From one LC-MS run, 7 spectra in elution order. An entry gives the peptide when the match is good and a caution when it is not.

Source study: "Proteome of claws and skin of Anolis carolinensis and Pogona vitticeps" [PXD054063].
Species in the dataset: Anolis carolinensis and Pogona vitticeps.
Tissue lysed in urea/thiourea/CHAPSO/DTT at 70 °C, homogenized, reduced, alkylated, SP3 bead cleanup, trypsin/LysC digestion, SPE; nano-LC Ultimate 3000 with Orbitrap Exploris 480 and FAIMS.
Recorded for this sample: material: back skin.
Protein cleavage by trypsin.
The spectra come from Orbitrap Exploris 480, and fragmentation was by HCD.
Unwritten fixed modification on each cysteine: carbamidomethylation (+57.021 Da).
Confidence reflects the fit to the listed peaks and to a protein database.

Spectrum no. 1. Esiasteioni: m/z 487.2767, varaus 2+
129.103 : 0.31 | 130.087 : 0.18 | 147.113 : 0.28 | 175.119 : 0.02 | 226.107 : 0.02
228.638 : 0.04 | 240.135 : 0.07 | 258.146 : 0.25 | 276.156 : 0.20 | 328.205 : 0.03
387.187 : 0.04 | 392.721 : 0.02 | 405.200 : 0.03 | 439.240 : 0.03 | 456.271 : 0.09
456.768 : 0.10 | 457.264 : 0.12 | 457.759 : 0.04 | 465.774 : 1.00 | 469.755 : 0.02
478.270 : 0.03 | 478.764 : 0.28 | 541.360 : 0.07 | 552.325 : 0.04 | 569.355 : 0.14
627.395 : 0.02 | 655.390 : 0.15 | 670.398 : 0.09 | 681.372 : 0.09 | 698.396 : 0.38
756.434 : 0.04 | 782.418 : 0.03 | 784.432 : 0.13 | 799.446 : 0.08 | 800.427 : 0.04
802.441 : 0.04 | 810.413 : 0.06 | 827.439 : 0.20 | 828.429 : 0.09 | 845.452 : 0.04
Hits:
1) RK[Carbamyl]QLEEK [80%]
2) [Carbamyl]-RKQLEEK [5%]
The site of the modification is ambiguous.
Labelled peaks (first sequence):
129.103 : 0.31 <y1-H2O> | 130.087 : 0.18 <y1-NH3> | 147.113 : 0.28 <y1> | 175.119 : 0.02 <n/a> | 226.107 : 0.02 <n/a>
228.638 : 0.04 <n/a> | 240.135 : 0.07 <n/a> | 258.146 : 0.25 <y2-H2O> | 276.156 : 0.20 <y2> | 328.205 : 0.03 <n/a>
387.187 : 0.04 <y3-H2O> | 392.721 : 0.02 <n/a> | 405.200 : 0.03 <y3> | 439.240 : 0.03 <b3-NH3> | 456.271 : 0.09 <b3>
456.768 : 0.10 <n/a> | 457.264 : 0.12 <n/a> | 457.759 : 0.04 <n/a> | 465.774 : 1.00 <n/a> | 469.755 : 0.02 <n/a>
478.270 : 0.03 <precursor-H2O²⁺> | 478.764 : 0.28 <precursor-NH3²⁺> | 541.360 : 0.07 <a4> | 552.325 : 0.04 <b4-NH3> | 569.355 : 0.14 <b4>
627.395 : 0.02 <n/a> | 655.390 : 0.15 <n/a> | 670.398 : 0.09 <a5> | 681.372 : 0.09 <b5-NH3> | 698.396 : 0.38 <b5>
756.434 : 0.04 <n/a> | 782.418 : 0.03 <n/a> | 784.432 : 0.13 <n/a> | 799.446 : 0.08 <a6> | 800.427 : 0.04 <y6-NH3>
802.441 : 0.04 <n/a> | 810.413 : 0.06 <b6-NH3> | 827.439 : 0.20 <b6> | 828.429 : 0.09 <n/a> | 845.452 : 0.04 <n/a>

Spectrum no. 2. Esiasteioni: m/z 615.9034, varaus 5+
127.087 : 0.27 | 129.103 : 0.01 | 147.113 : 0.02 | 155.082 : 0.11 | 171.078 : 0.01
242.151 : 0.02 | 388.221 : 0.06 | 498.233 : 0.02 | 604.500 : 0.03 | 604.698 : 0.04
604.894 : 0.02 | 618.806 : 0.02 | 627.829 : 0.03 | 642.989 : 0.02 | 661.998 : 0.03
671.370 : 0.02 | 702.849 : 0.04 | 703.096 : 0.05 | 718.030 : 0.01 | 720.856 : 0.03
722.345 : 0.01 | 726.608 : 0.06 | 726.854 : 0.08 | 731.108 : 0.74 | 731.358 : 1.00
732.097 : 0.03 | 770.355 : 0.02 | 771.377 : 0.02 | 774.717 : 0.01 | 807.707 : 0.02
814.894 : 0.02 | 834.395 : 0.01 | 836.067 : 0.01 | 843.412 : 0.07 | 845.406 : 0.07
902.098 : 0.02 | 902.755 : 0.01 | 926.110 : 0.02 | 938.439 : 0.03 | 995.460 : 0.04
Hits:
1) GP[Oxidation]P[Oxidation]GERGSP[Oxidation]GPAGPKGSTGEAGRP[Oxidation]GEP[Oxidation]GLP[Oxidation]GAK [15%]
2) GPP[Oxidation]GERGSP[Oxidation]GPAGP[Oxidation]KGSTGEAGRP[Oxidation]GEP[Oxidation]GLP[Oxidation]GAK [10%]
3) GPP[Oxidation]GERGSP[Oxidation]GP[Oxidation]AGPKGSTGEAGRP[Oxidation]GEP[Oxidation]GLP[Oxidation]GAK [10%]
The site of the modification is ambiguous.
Labelled peaks (first sequence):
127.087 : 0.27 <n/a> | 129.103 : 0.01 <y1-H2O> | 147.113 : 0.02 <y1> | 155.082 : 0.11 <n/a> | 171.078 : 0.01 <b2>
242.151 : 0.02 <n/a> | 388.221 : 0.06 <y4> | 498.233 : 0.02 <n/a> | 604.500 : 0.03 <y32⁵⁺> | 604.698 : 0.04 <y32⁵⁺ 13C>
604.894 : 0.02 <y32⁵⁺ 13C2> | 618.806 : 0.02 <n/a> | 627.829 : 0.03 <y13²⁺> | 642.989 : 0.02 <n/a> | 661.998 : 0.03 <n/a>
671.370 : 0.02 <y7> | 702.849 : 0.04 <n/a> | 703.096 : 0.05 <n/a> | 718.030 : 0.01 <n/a> | 720.856 : 0.03 <y15²⁺>
722.345 : 0.01 <n/a> | 726.608 : 0.06 <n/a> | 726.854 : 0.08 <n/a> | 731.108 : 0.74 <n/a> | 731.358 : 1.00 <n/a>
732.097 : 0.03 <n/a> | 770.355 : 0.02 <b8> | 771.377 : 0.02 <y16²⁺> | 774.717 : 0.01 <n/a> | 807.707 : 0.02 <n/a>
814.894 : 0.02 <y17²⁺> | 834.395 : 0.01 <y18-H2O²⁺> | 836.067 : 0.01 <n/a> | 843.412 : 0.07 <y18²⁺> | 845.406 : 0.07 <n/a>
902.098 : 0.02 <n/a> | 902.755 : 0.01 <n/a> | 926.110 : 0.02 <n/a> | 938.439 : 0.03 <b21-NH3²⁺> | 995.460 : 0.04 <n/a>

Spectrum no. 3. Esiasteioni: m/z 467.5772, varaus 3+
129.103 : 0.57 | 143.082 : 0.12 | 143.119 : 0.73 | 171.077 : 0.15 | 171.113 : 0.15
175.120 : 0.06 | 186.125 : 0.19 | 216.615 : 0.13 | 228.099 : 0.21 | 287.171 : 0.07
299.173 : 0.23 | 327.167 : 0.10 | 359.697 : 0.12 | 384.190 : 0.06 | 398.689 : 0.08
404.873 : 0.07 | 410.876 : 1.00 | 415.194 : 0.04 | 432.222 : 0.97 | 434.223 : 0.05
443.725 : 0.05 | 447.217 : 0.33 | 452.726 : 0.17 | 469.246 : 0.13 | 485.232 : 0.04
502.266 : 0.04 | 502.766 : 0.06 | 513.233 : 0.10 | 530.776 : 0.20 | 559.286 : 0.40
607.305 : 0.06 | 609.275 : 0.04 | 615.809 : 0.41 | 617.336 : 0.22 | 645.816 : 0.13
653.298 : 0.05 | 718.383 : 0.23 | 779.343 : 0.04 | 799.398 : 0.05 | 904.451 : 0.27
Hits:
1) GLP[Oxidation]GGVGETGKP[Oxidation]GSR [75%]
Labelled peaks:
129.103 : 0.57 <n/a> | 143.082 : 0.12 <int. P[Oxidation]G-CO> | 143.119 : 0.73 <a2> | 171.077 : 0.15 <int. P[Oxidation]G> | 171.113 : 0.15 <b2>
175.120 : 0.06 <y1> | 186.125 : 0.19 <int. GK> | 216.615 : 0.13 <y4²⁺> | 228.099 : 0.21 <int. P[Oxidation]GG> | 287.171 : 0.07 <int. TGK>
299.173 : 0.23 <int. GKP[Oxidation]> | 327.167 : 0.10 <int. P[Oxidation]GGV> | 359.697 : 0.12 <y7²⁺> | 384.190 : 0.06 <int. P[Oxidation]GGVG> | 398.689 : 0.08 <n/a>
404.873 : 0.07 <n/a> | 410.876 : 1.00 <y13³⁺> | 415.194 : 0.04 <y4-NH3> | 432.222 : 0.97 <y4> | 434.223 : 0.05 <n/a>
443.725 : 0.05 <y9-H2O²⁺> | 447.217 : 0.33 <n/a> | 452.726 : 0.17 <y9²⁺> | 469.246 : 0.13 <n/a> | 485.232 : 0.04 <n/a>
502.266 : 0.04 <y10²⁺> | 502.766 : 0.06 <n/a> | 513.233 : 0.10 <int. P[Oxidation]GGVGE> | 530.776 : 0.20 <y11²⁺> | 559.286 : 0.40 <y12²⁺>
607.305 : 0.06 <n/a> | 609.275 : 0.04 <n/a> | 615.809 : 0.41 <y13²⁺> | 617.336 : 0.22 <y6> | 645.816 : 0.13 <n/a>
653.298 : 0.05 <n/a> | 718.383 : 0.23 <y7> | 779.343 : 0.04 <n/a> | 799.398 : 0.05 <n/a> | 904.451 : 0.27 <y9>

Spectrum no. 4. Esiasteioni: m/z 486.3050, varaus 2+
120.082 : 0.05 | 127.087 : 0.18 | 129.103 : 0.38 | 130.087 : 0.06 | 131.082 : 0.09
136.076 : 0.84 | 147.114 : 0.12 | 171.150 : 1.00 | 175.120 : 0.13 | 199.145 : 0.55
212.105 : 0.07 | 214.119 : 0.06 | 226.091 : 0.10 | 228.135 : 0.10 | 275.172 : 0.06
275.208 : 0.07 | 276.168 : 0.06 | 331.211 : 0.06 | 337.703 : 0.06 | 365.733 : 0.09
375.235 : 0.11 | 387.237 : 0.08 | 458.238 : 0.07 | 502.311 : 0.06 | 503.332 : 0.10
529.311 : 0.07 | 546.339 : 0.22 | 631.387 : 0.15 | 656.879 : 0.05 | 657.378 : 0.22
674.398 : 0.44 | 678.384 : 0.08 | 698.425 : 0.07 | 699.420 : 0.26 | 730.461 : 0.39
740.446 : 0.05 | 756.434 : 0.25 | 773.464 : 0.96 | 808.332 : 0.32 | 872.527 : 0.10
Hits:
1) VVVQK[Carbamyl]VTR [90%]
Labelled peaks:
120.082 : 0.05 <n/a> | 127.087 : 0.18 <n/a> | 129.103 : 0.38 <n/a> | 130.087 : 0.06 <n/a> | 131.082 : 0.09 <n/a>
136.076 : 0.84 <n/a> | 147.114 : 0.12 <n/a> | 171.150 : 1.00 <a2> | 175.120 : 0.13 <y1> | 199.145 : 0.55 <b2>
212.105 : 0.07 <n/a> | 214.119 : 0.06 <n/a> | 226.091 : 0.10 <n/a> | 228.135 : 0.10 <int. VQ> | 275.172 : 0.06 <n/a>
275.208 : 0.07 <n/a> | 276.168 : 0.06 <y2> | 331.211 : 0.06 <n/a> | 337.703 : 0.06 <y5²⁺> | 365.733 : 0.09 <n/a>
375.235 : 0.11 <y3> | 387.237 : 0.08 <y6²⁺> | 458.238 : 0.07 <n/a> | 502.311 : 0.06 <n/a> | 503.332 : 0.10 <n/a>
529.311 : 0.07 <y4-NH3> | 546.339 : 0.22 <y4> | 631.387 : 0.15 <n/a> | 656.879 : 0.05 <n/a> | 657.378 : 0.22 <y5-NH3>
674.398 : 0.44 <y5> | 678.384 : 0.08 <n/a> | 698.425 : 0.07 <n/a> | 699.420 : 0.26 <n/a> | 730.461 : 0.39 <n/a>
740.446 : 0.05 <n/a> | 756.434 : 0.25 <y6-NH3> | 773.464 : 0.96 <y6> | 808.332 : 0.32 <n/a> | 872.527 : 0.10 <n/a>

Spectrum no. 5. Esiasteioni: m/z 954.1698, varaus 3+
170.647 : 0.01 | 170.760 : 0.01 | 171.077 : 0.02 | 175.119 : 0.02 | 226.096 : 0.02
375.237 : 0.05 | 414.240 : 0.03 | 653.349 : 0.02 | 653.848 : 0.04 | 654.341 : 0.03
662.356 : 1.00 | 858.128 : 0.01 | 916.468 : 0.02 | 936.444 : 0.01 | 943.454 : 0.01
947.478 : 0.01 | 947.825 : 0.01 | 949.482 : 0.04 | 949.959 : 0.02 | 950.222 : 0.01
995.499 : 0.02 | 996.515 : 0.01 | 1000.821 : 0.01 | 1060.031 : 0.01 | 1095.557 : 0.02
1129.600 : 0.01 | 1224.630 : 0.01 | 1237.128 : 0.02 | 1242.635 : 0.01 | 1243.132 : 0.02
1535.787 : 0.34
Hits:
1) ASEASRPVLAQNPVDPPGRPEVTDVTR with an M+2 precursor [60%]
Labelled peaks:
170.647 : 0.01 <n/a> | 170.760 : 0.01 <n/a> | 171.077 : 0.02 <n/a> | 175.119 : 0.02 <y1> | 226.096 : 0.02 <n/a>
375.237 : 0.05 <y3> | 414.240 : 0.03 <n/a> | 653.349 : 0.02 <y12-H2O²⁺> | 653.848 : 0.04 <y12-NH3²⁺> | 654.341 : 0.03 <n/a>
662.356 : 1.00 <y12²⁺> | 858.128 : 0.01 <n/a> | 916.468 : 0.02 <y8> | 936.444 : 0.01 <n/a> | 943.454 : 0.01 <n/a>
947.478 : 0.01 <n/a> | 947.825 : 0.01 <precursor-NH3³⁺> | 949.482 : 0.04 <n/a> | 949.959 : 0.02 <n/a> | 950.222 : 0.01 <n/a>
995.499 : 0.02 <n/a> | 996.515 : 0.01 <n/a> | 1000.821 : 0.01 <n/a> | 1060.031 : 0.01 <n/a> | 1095.557 : 0.02 <n/a>
1129.600 : 0.01 <y10> | 1224.630 : 0.01 <b12> | 1237.128 : 0.02 <n/a> | 1242.635 : 0.01 <b24²⁺> | 1243.132 : 0.02 <b24²⁺ 13C>
1535.787 : 0.34 <b15>

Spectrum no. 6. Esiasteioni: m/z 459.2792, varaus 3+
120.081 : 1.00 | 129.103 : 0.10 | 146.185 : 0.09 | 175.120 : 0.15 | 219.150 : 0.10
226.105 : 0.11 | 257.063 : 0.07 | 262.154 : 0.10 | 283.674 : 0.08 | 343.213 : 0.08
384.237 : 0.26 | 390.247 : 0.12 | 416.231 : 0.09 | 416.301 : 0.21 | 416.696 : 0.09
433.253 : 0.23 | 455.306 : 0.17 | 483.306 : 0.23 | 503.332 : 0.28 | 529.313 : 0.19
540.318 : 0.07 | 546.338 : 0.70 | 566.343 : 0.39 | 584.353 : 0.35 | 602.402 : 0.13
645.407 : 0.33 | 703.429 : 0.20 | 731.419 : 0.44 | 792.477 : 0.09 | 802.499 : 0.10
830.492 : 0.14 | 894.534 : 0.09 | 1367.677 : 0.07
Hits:
1) RAGVVTFVIK[Carbamyl]SR [90%]
Labelled peaks:
120.081 : 1.00 <F immonium> | 129.103 : 0.10 <n/a> | 146.185 : 0.09 <n/a> | 175.120 : 0.15 <y1> | 219.150 : 0.10 <n/a>
226.105 : 0.11 <n/a> | 257.063 : 0.07 <n/a> | 262.154 : 0.10 <y2> | 283.674 : 0.08 <b6-H2O²⁺> | 343.213 : 0.08 <n/a>
384.237 : 0.26 <b4> | 390.247 : 0.12 <n/a> | 416.231 : 0.09 <y3-NH3> | 416.301 : 0.21 <n/a> | 416.696 : 0.09 <n/a>
433.253 : 0.23 <y3> | 455.306 : 0.17 <n/a> | 483.306 : 0.23 <b5> | 503.332 : 0.28 <n/a> | 529.313 : 0.19 <y4-NH3>
540.318 : 0.07 <n/a> | 546.338 : 0.70 <y4> | 566.343 : 0.39 <b6-H2O> | 584.353 : 0.35 <b6> | 602.402 : 0.13 <n/a>
645.407 : 0.33 <y5> | 703.429 : 0.20 <a7> | 731.419 : 0.44 <b7> | 792.477 : 0.09 <y6> | 802.499 : 0.10 <a8>
830.492 : 0.14 <b8> | 894.534 : 0.09 <n/a> | 1367.677 : 0.07 <n/a>

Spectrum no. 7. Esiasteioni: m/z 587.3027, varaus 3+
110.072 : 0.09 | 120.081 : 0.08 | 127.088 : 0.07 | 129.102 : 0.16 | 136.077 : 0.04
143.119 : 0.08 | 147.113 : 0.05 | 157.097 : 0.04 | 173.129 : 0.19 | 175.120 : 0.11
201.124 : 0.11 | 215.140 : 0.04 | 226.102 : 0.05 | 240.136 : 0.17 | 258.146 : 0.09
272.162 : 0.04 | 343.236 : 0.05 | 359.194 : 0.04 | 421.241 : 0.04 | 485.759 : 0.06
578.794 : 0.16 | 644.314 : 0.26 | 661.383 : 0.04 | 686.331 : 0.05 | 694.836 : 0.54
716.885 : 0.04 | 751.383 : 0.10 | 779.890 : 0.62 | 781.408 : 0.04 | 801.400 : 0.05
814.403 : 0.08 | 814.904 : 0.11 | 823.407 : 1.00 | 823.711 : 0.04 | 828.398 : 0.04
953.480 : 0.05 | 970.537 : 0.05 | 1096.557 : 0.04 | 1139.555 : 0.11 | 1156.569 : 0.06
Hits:
1) ISGLTMGEEYTFRVR with an M+1 precursor [99%]
Labelled peaks:
110.072 : 0.09 <n/a> | 120.081 : 0.08 <F immonium> | 127.088 : 0.07 <n/a> | 129.102 : 0.16 <n/a> | 136.077 : 0.04 <Y immonium>
143.119 : 0.08 <n/a> | 147.113 : 0.05 <n/a> | 157.097 : 0.04 <n/a> | 173.129 : 0.19 <a2> | 175.120 : 0.11 <y1>
201.124 : 0.11 <b2> | 215.140 : 0.04 <int. LT> | 226.102 : 0.05 <n/a> | 240.136 : 0.17 <b3-H2O> | 258.146 : 0.09 <b3>
272.162 : 0.04 <int. GLT> | 343.236 : 0.05 <n/a> | 359.194 : 0.04 <int. SGLT> | 421.241 : 0.04 <y6²⁺> | 485.759 : 0.06 <y7²⁺>
578.794 : 0.16 <y9²⁺> | 644.314 : 0.26 <y10²⁺> | 661.383 : 0.04 <y5-NH3> | 686.331 : 0.05 <y11-NH3²⁺> | 694.836 : 0.54 <y11²⁺>
716.885 : 0.04 <n/a> | 751.383 : 0.10 <y12²⁺> | 779.890 : 0.62 <y13²⁺> | 781.408 : 0.04 <n/a> | 801.400 : 0.05 <n/a>
814.403 : 0.08 <y14-H2O²⁺> | 814.904 : 0.11 <y14-H2O²⁺ 13C> | 823.407 : 1.00 <y14²⁺> | 823.711 : 0.04 <n/a> | 828.398 : 0.04 <n/a>
953.480 : 0.05 <y7-NH3> | 970.537 : 0.05 <n/a> | 1096.557 : 0.04 <n/a> | 1139.555 : 0.11 <y9-NH3> | 1156.569 : 0.06 <y9>